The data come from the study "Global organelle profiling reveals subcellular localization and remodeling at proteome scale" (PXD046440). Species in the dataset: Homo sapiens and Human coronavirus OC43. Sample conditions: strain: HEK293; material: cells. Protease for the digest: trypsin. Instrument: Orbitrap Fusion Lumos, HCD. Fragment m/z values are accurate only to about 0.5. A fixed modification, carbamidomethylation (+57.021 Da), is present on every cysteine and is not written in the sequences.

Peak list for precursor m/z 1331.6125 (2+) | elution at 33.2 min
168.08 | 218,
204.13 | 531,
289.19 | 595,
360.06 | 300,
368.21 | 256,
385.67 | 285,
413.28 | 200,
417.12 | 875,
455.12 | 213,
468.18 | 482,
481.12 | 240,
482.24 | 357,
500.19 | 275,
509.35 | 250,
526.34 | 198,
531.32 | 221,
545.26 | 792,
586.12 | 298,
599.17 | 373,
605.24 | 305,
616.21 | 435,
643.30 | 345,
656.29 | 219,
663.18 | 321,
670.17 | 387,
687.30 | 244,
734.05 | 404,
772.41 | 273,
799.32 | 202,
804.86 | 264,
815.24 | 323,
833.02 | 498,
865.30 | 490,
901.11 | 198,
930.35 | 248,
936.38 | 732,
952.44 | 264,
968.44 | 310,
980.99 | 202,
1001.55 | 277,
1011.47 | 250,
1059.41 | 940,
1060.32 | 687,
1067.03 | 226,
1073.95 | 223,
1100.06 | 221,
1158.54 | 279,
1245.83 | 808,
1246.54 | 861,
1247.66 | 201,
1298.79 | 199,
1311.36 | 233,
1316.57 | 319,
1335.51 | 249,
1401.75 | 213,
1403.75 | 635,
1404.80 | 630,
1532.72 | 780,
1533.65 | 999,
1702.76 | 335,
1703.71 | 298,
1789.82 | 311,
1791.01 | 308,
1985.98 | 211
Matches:
- SALSSASGPDSGIESASVEDQAAQGAGGR, probability 0.99
Mods: none; Elemental formula: C105H172N34O47; Precursor mass error: -0.4 ppm; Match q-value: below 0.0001; Source protein: Kinesin-like protein KIF7 (KIF7, Q2M1P5); Position in protein: 452-480; Species: Homo sapiens; Observed mass: 2661.210 Da; Residues the ladder does not order: S1-A6, S7-G8, P9-D10, G12-I13, G27-R29
What each peak is: 1059.41 [y11], 417.12 [y5], 1245.83 [y13], 545.26 [y6], 1532.72 [y16], 1060.32 [y11 13C], 1403.75 [y15], 1404.80 [y15 13C], 289.19 [y3], 616.21 [y7], 643.30 [b8-H2O], 1702.76 [y18], 815.24 [y9], 1316.57 [y14], 1789.82 [y19], 1791.01 [y19 13C], 360.06 [y4], 586.12 [b7-H2O], 1703.71 [y18 13C], 1158.54 [y12], 1001.55 [y21²⁺], 930.35 [y10], 687.30 [y8], 1073.95 [y23²⁺], 1100.06 [y24-H2O²⁺]